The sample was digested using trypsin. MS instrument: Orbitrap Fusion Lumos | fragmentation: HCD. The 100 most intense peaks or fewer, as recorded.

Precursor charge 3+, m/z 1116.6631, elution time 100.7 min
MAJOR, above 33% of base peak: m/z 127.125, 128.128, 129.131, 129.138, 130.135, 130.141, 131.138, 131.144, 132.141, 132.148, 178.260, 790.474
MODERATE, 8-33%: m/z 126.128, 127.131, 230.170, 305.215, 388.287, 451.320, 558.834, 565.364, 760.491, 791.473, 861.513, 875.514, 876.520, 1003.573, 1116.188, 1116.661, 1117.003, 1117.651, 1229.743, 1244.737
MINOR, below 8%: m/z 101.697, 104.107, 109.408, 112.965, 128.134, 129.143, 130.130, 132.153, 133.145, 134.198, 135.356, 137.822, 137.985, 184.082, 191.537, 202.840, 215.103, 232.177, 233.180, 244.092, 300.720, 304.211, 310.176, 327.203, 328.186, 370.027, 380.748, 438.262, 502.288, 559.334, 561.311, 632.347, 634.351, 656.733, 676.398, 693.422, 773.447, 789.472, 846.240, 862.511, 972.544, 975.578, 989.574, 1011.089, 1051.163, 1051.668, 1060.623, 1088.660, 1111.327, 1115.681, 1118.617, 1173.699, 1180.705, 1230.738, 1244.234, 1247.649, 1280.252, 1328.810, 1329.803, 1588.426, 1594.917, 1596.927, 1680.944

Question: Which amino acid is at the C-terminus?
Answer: K, lysine.

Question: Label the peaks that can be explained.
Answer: 451.320 -> y1; 565.364 -> y2; 693.422 -> y3; 790.474 -> y4; 861.513 -> y5; 989.574 -> y6; 1118.617 -> y7; 1247.649 -> y8; 215.103 -> b2; 328.186 -> b3; 760.491 -> b4; 380.748 -> b4²⁺; 875.514 -> b5; 438.262 -> b5²⁺; 1003.573 -> b6; 502.288 -> b6²⁺; 558.834 -> b7²⁺; 1229.743 -> b8; 1328.810 -> b9; 1051.163 -> b13²⁺; 1244.234 -> b16²⁺; 676.398 -> y3-NH3; 773.447 -> y4-NH3; 972.544 -> y6-NH3; 310.176 -> b3-H2O; 975.578 -> a6; 1116.661 -> prec³⁺; 244.092 -> internal-DQ; 327.203 -> internal-IVN; 305.215 -> intact tag; 126.128 -> reporter; 127.125 -> reporter; 127.131 -> reporter; 128.128 -> reporter; 128.134 -> reporter; 129.131 -> reporter; 129.138 -> reporter; 129.143 -> reporter; 130.130 -> reporter; 130.135 -> reporter; 130.141 -> reporter; 131.138 -> reporter; 131.144 -> reporter; 132.141 -> reporter; 132.148 -> reporter; 132.153 -> reporter; 133.145 -> reporter; 559.334 -> b7²⁺ isotope; 791.473 -> y4 isotope; 862.511 -> y5 isotope; 876.520 -> b5 isotope; 1051.668 -> b13²⁺ isotope; 1117.003 -> prec³⁺ isotope; 1230.738 -> b8 isotope; 1244.737 -> b16²⁺ isotope; 1329.803 -> b9 isotope

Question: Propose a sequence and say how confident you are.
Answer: {"[Acetyl]-ATLK[TMTpro]DQLIVNLLK[TMTpro]EEQAPQNK[TMTpro]": "99%"}

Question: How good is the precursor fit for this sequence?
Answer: Compared with the calculated m/z (1116.6621), the error amounts to +0.9 ppm.

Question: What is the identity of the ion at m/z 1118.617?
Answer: The ion at m/z 1118.617 is y7, corresponding to the last 7 residues (EQAPQNK), charge 1+.